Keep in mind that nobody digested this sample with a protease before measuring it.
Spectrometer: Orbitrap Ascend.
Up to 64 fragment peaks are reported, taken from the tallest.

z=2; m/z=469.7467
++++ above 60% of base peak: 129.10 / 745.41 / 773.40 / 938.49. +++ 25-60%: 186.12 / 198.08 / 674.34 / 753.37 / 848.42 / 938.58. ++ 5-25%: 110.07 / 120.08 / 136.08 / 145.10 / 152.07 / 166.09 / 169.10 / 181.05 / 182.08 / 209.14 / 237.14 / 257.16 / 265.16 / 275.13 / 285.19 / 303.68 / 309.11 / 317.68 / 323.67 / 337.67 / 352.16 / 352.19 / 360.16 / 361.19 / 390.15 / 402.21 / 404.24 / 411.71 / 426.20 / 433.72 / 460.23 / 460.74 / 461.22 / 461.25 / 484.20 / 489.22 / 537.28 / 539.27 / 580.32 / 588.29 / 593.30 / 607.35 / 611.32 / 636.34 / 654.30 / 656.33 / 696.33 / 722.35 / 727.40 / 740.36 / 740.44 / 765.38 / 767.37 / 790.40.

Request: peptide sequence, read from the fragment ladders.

Precursor (2+) at m/z 469.7467: neutral mass 937.479 Da.

y-ion series, C-terminus onward, starting at 19.018 (water plus a proton):
y1 166.09: +147.07 = F
y2 265.16: +99.07 = V
y3 402.21: +137.05 = H
y4 539.27: +137.06 = H
y5 654.30: +115.03 = D
y6 753.37: +99.07 = V
Spacing between the final y ion and MH+: 185.12 = a gap that fits G + K (order open)

b series, N-terminal residue first, counted from a proton (1.007):
b2 186.12: +185.11 = a gap that fits G + K (order open)
b3 285.19: +99.07 = V
b5 537.28: +252.09 = a gap that fits D + H (order open)
b6 674.34: +137.06 = H
b7 773.40: +99.06 = V
From: last b ion; to: whole peptide (MH+ - H2O); difference: 147.08 = F

These singly charged ions give only part of the sequence: [185.11]VDHHVF.

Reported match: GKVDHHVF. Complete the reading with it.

185.11 Da is GK, whose residues add up to 185.116.
Its calculated mass is 937.477 Da, and the precursor gives 937.479.

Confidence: 99%
Matched peaks:
y1	166.09
y2	265.16
y3	402.21
y4	539.27
y5	654.30
y6	753.37
b2	186.12
b3	285.19
b5	537.28
b6	674.34
b6^2+	337.67
b7	773.40
b2-NH3	169.10
b6-H2O	656.33
a7	745.41
prec-H2O^2+	460.74
prec	938.49
internal-VDH	352.16
internal-DHH	390.15
internal-VDHH	489.22
immonium H	110.07
immonium F	120.08